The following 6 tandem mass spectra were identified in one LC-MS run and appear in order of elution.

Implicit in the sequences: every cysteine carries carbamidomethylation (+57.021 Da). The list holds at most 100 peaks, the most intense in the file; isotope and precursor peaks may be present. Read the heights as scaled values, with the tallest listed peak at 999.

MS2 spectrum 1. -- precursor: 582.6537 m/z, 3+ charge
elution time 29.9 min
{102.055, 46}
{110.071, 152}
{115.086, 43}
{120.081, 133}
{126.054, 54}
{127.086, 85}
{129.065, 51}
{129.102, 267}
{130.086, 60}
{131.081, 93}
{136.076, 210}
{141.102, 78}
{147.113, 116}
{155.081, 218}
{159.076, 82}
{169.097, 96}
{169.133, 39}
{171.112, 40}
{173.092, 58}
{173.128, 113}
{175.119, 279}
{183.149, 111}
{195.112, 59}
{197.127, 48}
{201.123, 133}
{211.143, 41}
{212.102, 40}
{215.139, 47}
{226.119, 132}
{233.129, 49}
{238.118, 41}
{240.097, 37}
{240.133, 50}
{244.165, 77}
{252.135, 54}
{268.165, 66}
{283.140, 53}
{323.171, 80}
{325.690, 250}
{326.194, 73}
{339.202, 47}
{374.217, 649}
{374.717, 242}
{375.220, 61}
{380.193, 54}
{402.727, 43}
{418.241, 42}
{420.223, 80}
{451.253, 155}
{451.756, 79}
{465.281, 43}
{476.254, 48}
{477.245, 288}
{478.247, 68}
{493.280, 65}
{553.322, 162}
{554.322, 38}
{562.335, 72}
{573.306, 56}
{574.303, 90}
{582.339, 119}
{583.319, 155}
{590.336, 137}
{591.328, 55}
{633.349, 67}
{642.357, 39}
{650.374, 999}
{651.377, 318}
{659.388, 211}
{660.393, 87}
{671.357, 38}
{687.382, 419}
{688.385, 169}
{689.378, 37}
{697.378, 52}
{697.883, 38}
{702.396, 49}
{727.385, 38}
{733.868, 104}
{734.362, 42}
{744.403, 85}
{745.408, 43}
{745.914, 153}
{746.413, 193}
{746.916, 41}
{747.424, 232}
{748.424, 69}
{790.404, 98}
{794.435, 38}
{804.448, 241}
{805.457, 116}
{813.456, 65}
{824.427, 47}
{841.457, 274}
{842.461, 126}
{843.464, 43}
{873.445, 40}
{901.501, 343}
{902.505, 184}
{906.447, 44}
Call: ASPPPQGPLPGPPGALHR [firm]
Order not fixed by the main ion series: A1-S2, P4-L9, G14-H17
Fragment matches: 175.119 -> y1; 553.322 -> y5; 650.374 -> y6; 325.690 -> y6²⁺; 747.424 -> y7; 374.217 -> y7²⁺; 804.448 -> y8; 402.727 -> y8²⁺; 901.501 -> y9; 451.253 -> y9²⁺; 745.914 -> y15²⁺; 794.435 -> y16²⁺; 159.076 -> b2; 633.349 -> y6-NH3; 238.118 -> b3-H2O; 131.081 -> a2; 226.119 -> internal PGA; 252.135 -> internal PGP; 268.165 -> internal GPL; 283.140 -> internal PQG; 323.171 -> internal PPQ; 339.202 -> internal PGAL; 380.193 -> internal PPQG; 420.223 -> internal PPPQ; 477.245 -> internal PPPQG; 493.280 -> internal PQGPL; 110.071 -> immonium H; 326.194 -> y6²⁺ iso1; 374.717 -> y7²⁺ iso1; 375.220 -> y7²⁺ iso2; 451.756 -> y9²⁺ iso1; 478.247 -> internal PPPQG iso1; 554.322 -> y5 iso1; 651.377 -> y6 iso1; 746.413 -> y15²⁺ iso1; 746.916 -> y15²⁺ iso2; 748.424 -> y7 iso1; 805.457 -> y8 iso1; 902.505 -> y9 iso1

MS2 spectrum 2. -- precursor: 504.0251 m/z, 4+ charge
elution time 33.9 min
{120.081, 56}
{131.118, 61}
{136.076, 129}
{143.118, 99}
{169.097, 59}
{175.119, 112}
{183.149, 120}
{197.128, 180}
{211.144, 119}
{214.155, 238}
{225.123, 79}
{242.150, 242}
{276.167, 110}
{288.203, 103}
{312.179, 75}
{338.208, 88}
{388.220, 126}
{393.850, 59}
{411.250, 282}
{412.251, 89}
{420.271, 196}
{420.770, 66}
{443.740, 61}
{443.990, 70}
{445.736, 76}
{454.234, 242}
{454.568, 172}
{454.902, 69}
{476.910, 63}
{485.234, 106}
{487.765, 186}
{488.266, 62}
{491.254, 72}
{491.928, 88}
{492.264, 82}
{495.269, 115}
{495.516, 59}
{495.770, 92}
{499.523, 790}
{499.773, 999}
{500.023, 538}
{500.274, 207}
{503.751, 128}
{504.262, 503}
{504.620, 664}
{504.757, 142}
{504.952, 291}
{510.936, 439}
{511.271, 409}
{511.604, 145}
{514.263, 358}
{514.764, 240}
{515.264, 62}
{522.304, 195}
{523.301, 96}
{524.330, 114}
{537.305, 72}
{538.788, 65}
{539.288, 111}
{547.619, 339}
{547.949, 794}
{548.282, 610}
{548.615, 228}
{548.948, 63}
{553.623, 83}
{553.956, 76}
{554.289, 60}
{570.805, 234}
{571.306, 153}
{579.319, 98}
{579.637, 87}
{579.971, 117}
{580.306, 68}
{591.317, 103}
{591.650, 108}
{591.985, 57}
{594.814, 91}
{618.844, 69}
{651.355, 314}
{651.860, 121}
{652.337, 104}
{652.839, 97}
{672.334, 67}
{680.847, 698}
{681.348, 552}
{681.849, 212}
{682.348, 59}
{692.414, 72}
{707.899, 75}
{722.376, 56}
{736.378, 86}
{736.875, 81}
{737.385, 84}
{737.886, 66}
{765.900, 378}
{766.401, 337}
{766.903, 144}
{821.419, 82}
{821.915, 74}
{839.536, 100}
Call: QILQGLGYLHDNHIVHR [firm]
Order not fixed by the main ion series: Q1-I2, N12-H13
Fragment matches: 175.119 -> y1; 312.179 -> y2; 411.250 -> y3; 524.330 -> y4; 388.220 -> y6²⁺; 445.736 -> y7²⁺; 514.263 -> y8²⁺; 570.805 -> y9²⁺; 652.337 -> y10²⁺; 680.847 -> y11²⁺; 454.234 -> y11³⁺; 491.928 -> y12³⁺; 765.900 -> y13²⁺; 510.936 -> y13³⁺; 553.623 -> y14³⁺; 591.317 -> y15³⁺; 443.740 -> y15⁴⁺; 242.150 -> b2; 672.334 -> y11-NH3²⁺; 821.419 -> y14-NH3²⁺; 225.123 -> b2-NH3; 338.208 -> b3-NH3; 522.304 -> b5-H2O; 692.414 -> b7-H2O; 736.378 -> b13-H2O²⁺; 214.155 -> a2; 499.523 -> precursor-H2O⁴⁺; 499.773 -> precursor-NH3⁴⁺; 136.076 -> immonium Y; 412.251 -> y3 iso1; 443.990 -> y15⁴⁺ iso1; 454.568 -> y11³⁺ iso1; 454.902 -> y11³⁺ iso2; 492.264 -> y12³⁺ iso1; 500.023 -> precursor-NH3⁴⁺ iso1; 500.274 -> precursor-NH3⁴⁺ iso2; 511.271 -> y13³⁺ iso1; 511.604 -> y13³⁺ iso2; 514.764 -> y8²⁺ iso1; 515.264 -> y8²⁺ iso2; 553.956 -> y14³⁺ iso1; 554.289 -> y14³⁺ iso2; 571.306 -> y9²⁺ iso1; 591.650 -> y15³⁺ iso1; 591.985 -> y15³⁺ iso2; 652.839 -> y10²⁺ iso1; 681.348 -> y11²⁺ iso1; 681.849 -> y11²⁺ iso2; 682.348 -> y11²⁺ iso3; 736.875 -> b13-H2O²⁺ iso1; 766.401 -> y13²⁺ iso1; 766.903 -> y13²⁺ iso2; 821.915 -> y14-NH3²⁺ iso1

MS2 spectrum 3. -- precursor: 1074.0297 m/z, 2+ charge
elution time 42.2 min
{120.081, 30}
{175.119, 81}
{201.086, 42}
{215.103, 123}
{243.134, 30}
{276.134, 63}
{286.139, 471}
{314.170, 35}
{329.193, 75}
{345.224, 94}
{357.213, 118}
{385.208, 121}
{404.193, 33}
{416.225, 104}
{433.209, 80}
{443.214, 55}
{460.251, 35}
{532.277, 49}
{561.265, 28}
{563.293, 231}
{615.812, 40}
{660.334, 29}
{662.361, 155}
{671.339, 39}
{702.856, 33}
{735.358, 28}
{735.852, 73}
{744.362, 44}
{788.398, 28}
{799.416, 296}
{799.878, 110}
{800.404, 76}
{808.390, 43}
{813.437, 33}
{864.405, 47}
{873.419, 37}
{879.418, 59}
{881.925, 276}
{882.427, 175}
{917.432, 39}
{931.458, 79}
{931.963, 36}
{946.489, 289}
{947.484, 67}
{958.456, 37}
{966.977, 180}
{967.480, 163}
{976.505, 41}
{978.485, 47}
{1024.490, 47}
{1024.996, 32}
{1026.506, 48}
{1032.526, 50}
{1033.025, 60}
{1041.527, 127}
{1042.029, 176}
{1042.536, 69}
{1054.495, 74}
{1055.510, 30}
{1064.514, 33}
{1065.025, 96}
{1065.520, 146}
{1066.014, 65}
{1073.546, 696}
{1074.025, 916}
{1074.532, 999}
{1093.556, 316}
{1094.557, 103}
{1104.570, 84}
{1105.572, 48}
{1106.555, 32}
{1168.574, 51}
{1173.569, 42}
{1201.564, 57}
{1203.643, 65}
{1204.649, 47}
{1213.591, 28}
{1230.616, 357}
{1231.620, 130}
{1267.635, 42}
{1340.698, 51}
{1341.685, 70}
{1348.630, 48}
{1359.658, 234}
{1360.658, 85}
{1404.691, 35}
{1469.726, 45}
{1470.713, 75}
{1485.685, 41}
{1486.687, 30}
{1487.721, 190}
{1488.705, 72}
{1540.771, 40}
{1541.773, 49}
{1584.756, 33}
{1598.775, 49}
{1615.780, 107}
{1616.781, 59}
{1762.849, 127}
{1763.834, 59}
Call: VDAVFQQEHFFHVFSGPR [firm]
Order not fixed by the main ion series: G16-P17
Fragment matches: 175.119 -> y1; 329.193 -> y3; 416.225 -> y4; 563.293 -> y5; 662.361 -> y6; 799.416 -> y7; 946.489 -> y8; 1093.556 -> y9; 1230.616 -> y10; 615.812 -> y10²⁺; 1359.658 -> y11; 1487.721 -> y12; 744.362 -> y12²⁺; 1615.780 -> y13; 808.390 -> y13²⁺; 1762.849 -> y14; 881.925 -> y14²⁺; 931.458 -> y15²⁺; 966.977 -> y16²⁺; 1024.490 -> y17²⁺; 215.103 -> b2; 286.139 -> b3; 385.208 -> b4; 532.277 -> b5; 660.334 -> b6; 788.398 -> b7; 917.432 -> b8; 1054.495 -> b9; 1201.564 -> b10; 1348.630 -> b11; 1485.685 -> b12; 1584.756 -> b13; 1213.591 -> y10-NH3; 735.358 -> y12-H2O²⁺; 735.852 -> y12-NH3²⁺; 799.878 -> y13-NH3²⁺; 873.419 -> y14-NH3²⁺; 958.456 -> y16-NH3²⁺; 357.213 -> a4; 1026.506 -> a9; 1173.569 -> a10; 1065.025 -> precursor-H2O²⁺; 1065.520 -> precursor-NH3²⁺; 1074.025 -> precursor²⁺; 276.134 -> internal FQ; 404.193 -> internal FQQ; 433.209 -> internal DAVF; 120.081 -> immonium F; 882.427 -> y14²⁺ iso1; 931.963 -> y15²⁺ iso1; 947.484 -> y8 iso1; 967.480 -> y16²⁺ iso1; 1024.996 -> y17²⁺ iso1; 1066.014 -> precursor-NH3²⁺ iso1; 1074.532 -> precursor²⁺ iso1; 1094.557 -> y9 iso1; 1231.620 -> y10 iso1; 1360.658 -> y11 iso1; 1486.687 -> b12 iso1; 1616.781 -> y13 iso1

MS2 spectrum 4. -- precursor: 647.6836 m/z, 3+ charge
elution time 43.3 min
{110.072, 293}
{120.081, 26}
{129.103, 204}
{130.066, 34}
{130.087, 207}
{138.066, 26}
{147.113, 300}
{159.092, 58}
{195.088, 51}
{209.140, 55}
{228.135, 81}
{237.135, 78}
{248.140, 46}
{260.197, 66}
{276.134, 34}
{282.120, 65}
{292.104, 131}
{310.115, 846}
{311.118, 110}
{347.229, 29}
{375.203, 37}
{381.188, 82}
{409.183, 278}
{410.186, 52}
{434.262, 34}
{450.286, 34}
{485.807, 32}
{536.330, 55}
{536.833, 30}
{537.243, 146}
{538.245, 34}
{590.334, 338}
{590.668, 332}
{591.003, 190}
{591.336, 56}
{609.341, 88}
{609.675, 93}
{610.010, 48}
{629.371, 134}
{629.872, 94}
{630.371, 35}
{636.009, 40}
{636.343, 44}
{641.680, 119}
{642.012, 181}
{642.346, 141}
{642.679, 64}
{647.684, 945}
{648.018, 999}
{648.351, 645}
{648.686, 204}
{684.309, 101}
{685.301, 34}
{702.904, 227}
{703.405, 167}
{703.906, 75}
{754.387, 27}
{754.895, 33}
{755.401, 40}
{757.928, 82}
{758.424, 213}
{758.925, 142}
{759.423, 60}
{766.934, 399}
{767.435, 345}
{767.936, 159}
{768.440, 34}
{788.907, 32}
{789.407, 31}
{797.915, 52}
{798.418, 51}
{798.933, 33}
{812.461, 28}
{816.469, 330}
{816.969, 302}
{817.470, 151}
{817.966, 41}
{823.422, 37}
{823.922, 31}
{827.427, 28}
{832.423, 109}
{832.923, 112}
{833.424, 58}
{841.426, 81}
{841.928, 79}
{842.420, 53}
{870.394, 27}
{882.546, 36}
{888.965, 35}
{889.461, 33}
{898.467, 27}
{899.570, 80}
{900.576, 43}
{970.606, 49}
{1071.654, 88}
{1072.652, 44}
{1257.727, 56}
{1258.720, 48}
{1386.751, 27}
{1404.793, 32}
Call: DGHVQFWTAPRVLSSLK [firm]
Order not fixed by the main ion series: P10-L13
Fragment matches: 147.113 -> y1; 260.197 -> y2; 347.229 -> y3; 434.262 -> y4; 899.570 -> y8; 450.286 -> y8²⁺; 970.606 -> y9; 485.807 -> y9²⁺; 1071.654 -> y10; 536.330 -> y10²⁺; 1257.727 -> y11; 629.371 -> y11²⁺; 1404.793 -> y12; 702.904 -> y12²⁺; 766.934 -> y13²⁺; 816.469 -> y14²⁺; 590.334 -> y15³⁺; 609.341 -> y16³⁺; 310.115 -> b3; 409.183 -> b4; 537.243 -> b5; 684.309 -> b6; 870.394 -> b7; 797.915 -> b14²⁺; 841.426 -> b15²⁺; 129.103 -> y1-H2O; 130.087 -> y1-NH3; 882.546 -> y8-NH3; 757.928 -> y13-H2O²⁺; 758.424 -> y13-NH3²⁺; 292.104 -> b3-H2O; 788.907 -> b14-H2O²⁺; 832.423 -> b15-H2O²⁺; 888.965 -> b16-H2O²⁺; 282.120 -> a3; 381.188 -> a4; 641.680 -> precursor-H2O³⁺; 642.012 -> precursor-NH3³⁺; 647.684 -> precursor³⁺; 195.088 -> internal GH; 209.140 -> internal HV-CO; 228.135 -> internal VQ; 237.135 -> internal HV; 248.140 -> internal QF-CO; 276.134 -> internal QF; 375.203 -> internal VQF; 110.072 -> immonium H; 120.081 -> immonium F; 159.092 -> immonium W; 311.118 -> b3 iso1; 410.186 -> b4 iso1; 536.833 -> y10²⁺ iso1; 538.245 -> b5 iso1; 590.668 -> y15³⁺ iso1; 591.003 -> y15³⁺ iso2; 591.336 -> y15³⁺ iso3; 609.675 -> y16³⁺ iso1; 610.010 -> y16³⁺ iso2; 629.872 -> y11²⁺ iso1; 630.371 -> y11²⁺ iso2; 642.346 -> precursor-NH3³⁺ iso1; 642.679 -> precursor-NH3³⁺ iso2; 648.018 -> precursor³⁺ iso1; 648.351 -> precursor³⁺ iso2; 648.686 -> precursor³⁺ iso3; 703.405 -> y12²⁺ iso1; 703.906 -> y12²⁺ iso2; 758.925 -> y13-NH3²⁺ iso1; 759.423 -> y13-NH3²⁺ iso2; 767.435 -> y13²⁺ iso1; 767.936 -> y13²⁺ iso2; 768.440 -> y13²⁺ iso3; 789.407 -> b14-H2O²⁺ iso1; 798.418 -> b14²⁺ iso1; 816.969 -> y14²⁺ iso1; 817.470 -> y14²⁺ iso2; 817.966 -> y14²⁺ iso3; 832.923 -> b15-H2O²⁺ iso1; 833.424 -> b15-H2O²⁺ iso2; 841.928 -> b15²⁺ iso1; 889.461 -> b16-H2O²⁺ iso1; 900.576 -> y8 iso1; 1072.652 -> y10 iso1; 1258.720 -> y11 iso1

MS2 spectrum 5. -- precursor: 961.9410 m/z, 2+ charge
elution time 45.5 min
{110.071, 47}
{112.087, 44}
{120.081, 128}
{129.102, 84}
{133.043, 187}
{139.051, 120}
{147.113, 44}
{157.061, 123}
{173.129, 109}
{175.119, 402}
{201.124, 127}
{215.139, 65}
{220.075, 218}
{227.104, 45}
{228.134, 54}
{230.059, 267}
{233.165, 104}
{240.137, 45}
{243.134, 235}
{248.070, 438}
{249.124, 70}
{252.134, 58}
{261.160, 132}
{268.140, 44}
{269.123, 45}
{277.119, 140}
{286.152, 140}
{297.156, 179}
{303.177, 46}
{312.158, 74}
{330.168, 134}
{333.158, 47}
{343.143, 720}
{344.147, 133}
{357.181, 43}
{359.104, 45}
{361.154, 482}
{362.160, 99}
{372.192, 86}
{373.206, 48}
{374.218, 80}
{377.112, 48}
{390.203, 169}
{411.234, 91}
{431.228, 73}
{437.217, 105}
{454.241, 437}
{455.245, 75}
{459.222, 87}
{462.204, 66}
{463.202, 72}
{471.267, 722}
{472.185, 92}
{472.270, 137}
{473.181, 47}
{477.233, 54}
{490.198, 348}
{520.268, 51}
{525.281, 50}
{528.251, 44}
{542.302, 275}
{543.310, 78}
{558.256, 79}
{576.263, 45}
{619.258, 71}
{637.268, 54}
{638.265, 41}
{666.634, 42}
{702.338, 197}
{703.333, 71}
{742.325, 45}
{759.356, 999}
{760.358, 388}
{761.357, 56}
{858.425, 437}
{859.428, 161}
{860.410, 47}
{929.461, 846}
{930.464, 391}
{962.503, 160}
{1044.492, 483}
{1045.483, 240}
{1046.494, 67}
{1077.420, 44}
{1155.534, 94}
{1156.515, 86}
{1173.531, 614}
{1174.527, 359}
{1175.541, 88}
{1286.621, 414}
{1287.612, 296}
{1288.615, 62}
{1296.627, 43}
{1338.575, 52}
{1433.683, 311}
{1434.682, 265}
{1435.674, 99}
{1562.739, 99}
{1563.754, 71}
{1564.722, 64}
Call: CSLEFLEDAVGCAPAQR [firm]
Order not fixed by the main ion series: C1-S2
Fragment matches: 175.119 -> y1; 303.177 -> y2; 374.218 -> y3; 471.267 -> y4; 542.302 -> y5; 702.338 -> y6; 759.356 -> y7; 858.425 -> y8; 929.461 -> y9; 1044.492 -> y10; 1173.531 -> y11; 1286.621 -> y12; 1433.683 -> y13; 1562.739 -> y14; 248.070 -> b2; 361.154 -> b3; 490.198 -> b4; 637.268 -> b5; 286.152 -> y2-NH3; 454.241 -> y4-NH3; 525.281 -> y5-NH3; 742.325 -> y7-NH3; 1156.515 -> y11-NH3; 230.059 -> b2-H2O; 343.143 -> b3-H2O; 472.185 -> b4-H2O; 619.258 -> b5-H2O; 133.043 -> a1; 220.075 -> a2; 333.158 -> a3; 462.204 -> a4; 173.129 -> internal SL-CO; 201.124 -> internal SL; 215.139 -> internal LE-CO; 228.134 -> internal AVG; 233.165 -> internal FL-CO; 243.134 -> internal LE; 249.124 -> internal EF-CO; 261.160 -> internal FL; 277.119 -> internal EF; 297.156 -> internal PAQ; 312.158 -> internal SLE-H2O; 330.168 -> internal SLE; 372.192 -> internal LEF-H2O; 390.203 -> internal LEF; 477.233 -> internal SLEF; 112.087 -> immonium R-NH3; 120.081 -> immonium F; 344.147 -> b3-H2O iso1; 362.160 -> b3 iso1; 455.245 -> y4-NH3 iso1; 472.270 -> y4 iso1; 543.310 -> y5 iso1; 760.358 -> y7 iso1; 761.357 -> y7 iso2; 859.428 -> y8 iso1; 930.464 -> y9 iso1; 1174.527 -> y11 iso1; 1434.682 -> y13 iso1; 1435.674 -> y13 iso2; 1563.754 -> y14 iso1

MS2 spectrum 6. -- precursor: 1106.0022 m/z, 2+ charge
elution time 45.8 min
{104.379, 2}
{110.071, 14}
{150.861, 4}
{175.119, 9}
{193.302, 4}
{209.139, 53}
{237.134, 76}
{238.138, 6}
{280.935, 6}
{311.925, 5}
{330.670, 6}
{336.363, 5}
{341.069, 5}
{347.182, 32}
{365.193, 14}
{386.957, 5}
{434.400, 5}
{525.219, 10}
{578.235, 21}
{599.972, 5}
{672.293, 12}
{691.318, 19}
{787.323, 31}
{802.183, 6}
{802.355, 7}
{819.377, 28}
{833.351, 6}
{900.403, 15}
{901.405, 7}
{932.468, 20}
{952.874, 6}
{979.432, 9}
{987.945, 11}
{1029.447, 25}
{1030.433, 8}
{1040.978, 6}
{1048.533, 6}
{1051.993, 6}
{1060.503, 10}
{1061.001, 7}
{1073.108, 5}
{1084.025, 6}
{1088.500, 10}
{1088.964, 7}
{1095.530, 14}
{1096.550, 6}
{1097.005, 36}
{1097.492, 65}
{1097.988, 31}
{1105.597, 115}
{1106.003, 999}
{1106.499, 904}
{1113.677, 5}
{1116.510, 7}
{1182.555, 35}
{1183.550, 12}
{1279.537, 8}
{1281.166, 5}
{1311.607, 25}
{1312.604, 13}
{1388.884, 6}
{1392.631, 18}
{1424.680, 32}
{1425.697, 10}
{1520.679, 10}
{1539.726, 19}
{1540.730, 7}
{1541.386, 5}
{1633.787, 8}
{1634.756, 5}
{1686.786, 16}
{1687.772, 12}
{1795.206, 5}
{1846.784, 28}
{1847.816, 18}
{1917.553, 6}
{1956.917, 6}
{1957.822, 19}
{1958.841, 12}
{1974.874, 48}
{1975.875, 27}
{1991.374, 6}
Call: HVQCFDLESYLQLNCER [firm]
Order not fixed by the main ion series: H1-V2, N14-E16
Fragment matches: 175.119 -> y1; 578.235 -> y4; 691.318 -> y5; 819.377 -> y6; 932.468 -> y7; 1095.530 -> y8; 1182.555 -> y9; 1311.607 -> y10; 1424.680 -> y11; 1539.726 -> y12; 1686.786 -> y13; 1846.784 -> y14; 1974.874 -> y15; 987.945 -> y15²⁺; 237.134 -> b2; 365.193 -> b3; 525.219 -> b4; 672.293 -> b5; 787.323 -> b6; 900.403 -> b7; 1029.447 -> b8; 1279.537 -> b10; 1392.631 -> b11; 1520.679 -> b12; 1633.787 -> b13; 802.355 -> y6-NH3; 1957.822 -> y15-NH3; 979.432 -> y15-NH3²⁺; 347.182 -> b3-H2O; 209.139 -> a2; 1097.005 -> precursor-H2O²⁺; 1097.492 -> precursor-NH3²⁺; 1106.003 -> precursor²⁺; 110.071 -> immonium H; 238.138 -> b2 iso1; 901.405 -> b7 iso1; 1097.988 -> precursor-NH3²⁺ iso1; 1106.499 -> precursor²⁺ iso1; 1183.550 -> y9 iso1; 1312.604 -> y10 iso1; 1540.730 -> y12 iso1; 1958.841 -> y15-NH3 iso1; 1975.875 -> y15 iso1

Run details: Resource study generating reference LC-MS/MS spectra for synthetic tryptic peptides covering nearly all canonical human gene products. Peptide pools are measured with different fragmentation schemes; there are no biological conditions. Recorded for this sample: run type: standard. Fragmentation used: HCD. Origin: chemical peptide synthesis.